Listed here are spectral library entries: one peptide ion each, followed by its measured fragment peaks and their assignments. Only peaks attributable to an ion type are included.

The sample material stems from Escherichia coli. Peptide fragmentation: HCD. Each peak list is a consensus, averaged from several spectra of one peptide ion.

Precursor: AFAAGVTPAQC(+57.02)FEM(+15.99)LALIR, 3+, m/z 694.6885
> 169.097 [257] <int(PA)>
> 175.119 [997] <y1>
> 191.118 [946] <a2>
> 201.123 [279] <int(VT)>
> 219.113 [1000] <b2>
> 228.134 [262] <int(AGV)>
> 288.202 [350] <y2>
> 290.149 [741] <b3>
> 297.155 [412] <int(PAQ)>
> 299.171 [232] <int(AAGV)>
> 401.286 [442] <y3>
> 472.324 [460] <y4>
> 517.277 [246] <b6>
> 585.409 [313] <y5>
> 700.870 [235] <y12-CH4SO++>
> 732.442 [288] <y6>
> 732.871 [518] <y12++>
> 797.493 [297] <y7-CH4SO>
> 861.489 [363] <y7>
> 944.551 [277] <y8-CH4SO>
> 1008.548 [319] <y8>
> 1104.582 [322] <y9-CH4SO>
> 1168.577 [341] <y9>
Chance of being right: 99%